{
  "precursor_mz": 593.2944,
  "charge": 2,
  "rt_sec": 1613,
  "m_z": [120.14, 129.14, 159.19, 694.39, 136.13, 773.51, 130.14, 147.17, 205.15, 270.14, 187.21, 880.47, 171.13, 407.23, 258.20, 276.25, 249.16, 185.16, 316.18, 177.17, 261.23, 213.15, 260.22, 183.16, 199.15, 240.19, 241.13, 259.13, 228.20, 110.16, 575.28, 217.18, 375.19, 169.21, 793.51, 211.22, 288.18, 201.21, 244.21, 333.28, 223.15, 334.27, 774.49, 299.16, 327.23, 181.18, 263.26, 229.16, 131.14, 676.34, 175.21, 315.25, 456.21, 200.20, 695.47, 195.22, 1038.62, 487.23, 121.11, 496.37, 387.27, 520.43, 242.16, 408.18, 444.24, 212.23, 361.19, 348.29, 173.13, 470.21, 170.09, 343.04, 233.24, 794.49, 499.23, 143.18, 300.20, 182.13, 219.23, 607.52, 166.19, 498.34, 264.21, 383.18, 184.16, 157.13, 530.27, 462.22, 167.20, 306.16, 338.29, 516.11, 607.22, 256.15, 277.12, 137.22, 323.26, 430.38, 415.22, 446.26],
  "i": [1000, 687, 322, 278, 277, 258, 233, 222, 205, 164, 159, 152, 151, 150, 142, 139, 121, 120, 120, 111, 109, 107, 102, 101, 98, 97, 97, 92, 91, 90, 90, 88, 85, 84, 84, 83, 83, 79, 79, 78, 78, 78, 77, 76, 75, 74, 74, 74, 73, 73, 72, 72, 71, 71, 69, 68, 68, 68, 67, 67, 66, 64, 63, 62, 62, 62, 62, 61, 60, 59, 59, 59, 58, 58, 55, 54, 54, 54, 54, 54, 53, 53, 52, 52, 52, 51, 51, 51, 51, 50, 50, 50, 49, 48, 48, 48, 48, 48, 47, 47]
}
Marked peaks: {"y1-H2O": 129.14, "y1": 147.17, "a2": 177.17, "b2-H2O": 187.21, "b2": 205.15, "y2-H2O": 258.20, "y2": 276.25, "b3-H2O": 288.18, "b3": 306.16, "b4-H2O": 375.19, "y3": 407.23, "y6-H2O": 676.34, "y6": 694.39, "y6 iso1": 695.47, "y7": 793.51, "y8": 880.47, "y10": 1038.62}
Interpretation: FGTSVSSLMEK
Posterior probability: 0.99
Molecular formula: C51H84N12O18S | Calculated mass: 1184.5747 Da | Precursor error: -0.4 ppm | Backbone bonds with an ion: 8 of 10 | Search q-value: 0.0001 | Neutral mass: 1184.574 Da | Order not fixed by the main ion series: S6-L8

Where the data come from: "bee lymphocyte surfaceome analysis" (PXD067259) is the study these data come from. The sample under study is from Apis mellifera. Conditions of this sample: material: hemocytes; extract: cell-surface tryptic shaving peptides. Protease used: trypsin. Fragmentation by HCD; spectra measured on Orbitrap Exploris 240. Fragments were measured at unit resolution, so match them within 0.5 m/z.